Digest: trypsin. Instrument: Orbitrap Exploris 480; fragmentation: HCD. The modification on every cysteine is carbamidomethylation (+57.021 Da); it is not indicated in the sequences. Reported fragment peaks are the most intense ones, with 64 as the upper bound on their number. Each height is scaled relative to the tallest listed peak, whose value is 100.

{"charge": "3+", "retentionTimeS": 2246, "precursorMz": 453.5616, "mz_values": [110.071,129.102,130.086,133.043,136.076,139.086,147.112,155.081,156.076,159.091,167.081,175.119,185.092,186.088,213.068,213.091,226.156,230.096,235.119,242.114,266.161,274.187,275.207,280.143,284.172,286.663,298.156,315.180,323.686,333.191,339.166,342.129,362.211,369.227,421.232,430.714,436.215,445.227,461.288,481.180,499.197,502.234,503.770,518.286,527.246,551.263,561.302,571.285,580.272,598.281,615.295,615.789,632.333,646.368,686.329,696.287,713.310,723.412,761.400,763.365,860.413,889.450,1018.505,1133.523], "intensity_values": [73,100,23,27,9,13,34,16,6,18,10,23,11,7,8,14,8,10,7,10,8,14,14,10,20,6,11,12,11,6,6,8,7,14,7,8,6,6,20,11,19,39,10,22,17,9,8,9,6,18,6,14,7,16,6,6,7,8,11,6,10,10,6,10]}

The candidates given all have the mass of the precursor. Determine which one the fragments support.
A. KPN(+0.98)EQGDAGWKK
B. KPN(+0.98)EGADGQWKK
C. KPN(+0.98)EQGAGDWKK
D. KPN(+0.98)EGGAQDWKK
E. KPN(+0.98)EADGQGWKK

KPN(+0.98)EGADGQWKK, choice B.

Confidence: 98%
Explained peaks:
* 129.102 = y1-H2O
* 147.112 = y1
* 130.086 = y1-NH3
* 461.288 = y3
* 598.281 = b6
* 159.091 = imm W
* 527.246 = b5
* 646.368 = y5
* 615.789 = y11²⁺
* 275.207 = y2
* 761.400 = y6
* 323.686 = y5²⁺
* 889.450 = y8
* 1133.523 = y10
* 342.129 = internal PN(+0.98)E
* 226.156 = b2
* 713.310 = b7
* 1018.505 = y9
* 445.227 = y8²⁺
* 286.663 = y4-NH3²⁺
* 580.272 = b6-H2O
* 696.287 = b7-NH3